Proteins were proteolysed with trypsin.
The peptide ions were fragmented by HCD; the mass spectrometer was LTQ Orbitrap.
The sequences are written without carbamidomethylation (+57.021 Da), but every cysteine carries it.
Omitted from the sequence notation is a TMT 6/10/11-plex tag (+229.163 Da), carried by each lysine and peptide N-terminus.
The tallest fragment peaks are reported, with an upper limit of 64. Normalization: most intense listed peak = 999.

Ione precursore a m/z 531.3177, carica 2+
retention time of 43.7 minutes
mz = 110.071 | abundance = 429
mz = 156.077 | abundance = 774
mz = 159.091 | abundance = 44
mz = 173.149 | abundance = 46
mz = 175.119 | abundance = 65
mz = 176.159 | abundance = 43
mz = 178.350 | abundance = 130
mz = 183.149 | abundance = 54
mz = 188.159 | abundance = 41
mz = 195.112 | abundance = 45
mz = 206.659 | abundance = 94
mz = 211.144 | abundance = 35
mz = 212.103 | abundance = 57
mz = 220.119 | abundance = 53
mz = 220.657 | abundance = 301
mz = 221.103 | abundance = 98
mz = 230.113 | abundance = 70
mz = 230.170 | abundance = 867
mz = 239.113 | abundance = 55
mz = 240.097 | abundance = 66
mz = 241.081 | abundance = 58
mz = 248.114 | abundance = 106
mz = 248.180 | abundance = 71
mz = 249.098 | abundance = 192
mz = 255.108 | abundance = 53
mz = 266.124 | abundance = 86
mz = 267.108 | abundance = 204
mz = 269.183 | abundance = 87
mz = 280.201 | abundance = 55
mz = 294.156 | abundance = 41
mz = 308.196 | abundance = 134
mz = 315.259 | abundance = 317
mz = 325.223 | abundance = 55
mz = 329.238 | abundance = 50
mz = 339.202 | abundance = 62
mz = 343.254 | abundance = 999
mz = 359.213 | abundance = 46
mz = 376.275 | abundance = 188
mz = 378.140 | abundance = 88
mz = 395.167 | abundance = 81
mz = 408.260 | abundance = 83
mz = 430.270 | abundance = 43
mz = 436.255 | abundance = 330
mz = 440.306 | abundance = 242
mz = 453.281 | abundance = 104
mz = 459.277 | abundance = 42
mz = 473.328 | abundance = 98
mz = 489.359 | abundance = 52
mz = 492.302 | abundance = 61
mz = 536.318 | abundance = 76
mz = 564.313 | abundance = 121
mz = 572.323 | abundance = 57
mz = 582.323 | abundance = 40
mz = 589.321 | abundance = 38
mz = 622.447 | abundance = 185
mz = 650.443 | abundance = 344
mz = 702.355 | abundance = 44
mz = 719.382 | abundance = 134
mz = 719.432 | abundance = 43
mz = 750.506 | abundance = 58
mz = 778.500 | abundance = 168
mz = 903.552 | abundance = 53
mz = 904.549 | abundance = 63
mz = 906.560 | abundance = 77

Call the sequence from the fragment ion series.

The neutral mass is 1060.621 Da for the 2+ precursor at m/z 531.3177.

b fragments, read from the N-terminus, starting with one proton (1.007):
b1 343.254: +342.247 = L/I with the terminal +229.16
b2 440.306: +97.052 = P
b4 650.443: +210.137 = a gap (could be L/I + P, in either order)
b5 778.500: +128.057 = Q
b6 906.560: +128.060 = Q
From the final b ion to the whole peptide (MH+ minus water): 137.06 = H

Partial sequence: LP(210.137 Da)QQH. Any L could be I.

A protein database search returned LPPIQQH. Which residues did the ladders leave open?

Gap 210.137 -> PI (210.137)
Its calculated mass is 1060.623 Da, and the precursor gives 1060.621.

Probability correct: 95%
Explained peaks:
156.077	y1
719.382	y6
343.254	b1
440.306	b2
650.443	b4
778.500	b5
906.560	b6
266.124	y2-H2O
267.108	y2-NH3
395.167	y3-NH3
702.355	y6-NH3
315.259	a1
622.447	a4
750.506	a5
183.149	PI-CO internal
195.112	PP internal
211.144	PI internal
308.196	PPI internal
339.202	PIQ internal
436.255	PPIQ internal
564.313	PPIQQ internal
110.071	H immonium
230.170	intact tag